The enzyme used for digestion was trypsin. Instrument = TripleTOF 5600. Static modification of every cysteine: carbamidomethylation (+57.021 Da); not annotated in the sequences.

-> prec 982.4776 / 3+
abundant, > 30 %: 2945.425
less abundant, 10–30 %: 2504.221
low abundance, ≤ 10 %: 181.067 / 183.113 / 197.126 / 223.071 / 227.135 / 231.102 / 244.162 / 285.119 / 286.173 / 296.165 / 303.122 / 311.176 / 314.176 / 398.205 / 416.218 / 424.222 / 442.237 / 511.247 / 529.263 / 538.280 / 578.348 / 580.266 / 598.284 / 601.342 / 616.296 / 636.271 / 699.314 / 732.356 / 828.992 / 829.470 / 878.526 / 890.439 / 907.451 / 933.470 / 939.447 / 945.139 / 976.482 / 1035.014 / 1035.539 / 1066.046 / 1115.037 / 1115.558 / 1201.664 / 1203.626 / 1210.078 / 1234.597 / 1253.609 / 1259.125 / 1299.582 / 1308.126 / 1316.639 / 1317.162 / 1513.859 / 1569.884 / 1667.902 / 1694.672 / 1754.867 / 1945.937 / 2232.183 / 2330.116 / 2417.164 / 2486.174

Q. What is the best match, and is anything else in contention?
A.
1) (+42.01)-ALSQSSTCSQVSGLVVHADLARPQS(+79.97)PK	99%

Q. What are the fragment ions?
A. 244.162 is y2, 636.271 is y5, 976.482 is y8, 1754.867 is y16, 1035.014 is y19++, 1115.037 is y20++, 2330.116 is y21, 2417.164 is y22, 2504.221 is y23, 1316.639 is y24++, 227.135 is b2, 314.176 is b3, 442.237 is b4, 529.263 is b5, 616.296 is b6, 878.526 is y8-H3PO4, 1201.664 is y11-H3PO4, 1569.884 is y15-H3PO4, 1066.046 is y20-H3PO4++, 2232.183 is y21-H3PO4, 2486.174 is y23-H2O, 1203.626 is y23-H3PO4++, 1308.126 is y24-NH3++, 296.165 is b3-H2O, 424.222 is b4-H2O, 511.247 is b5-H2O, 598.284 is b6-H2O, 699.314 is b7-H2O, 1259.125 is b24-H2O++, 286.173 is a3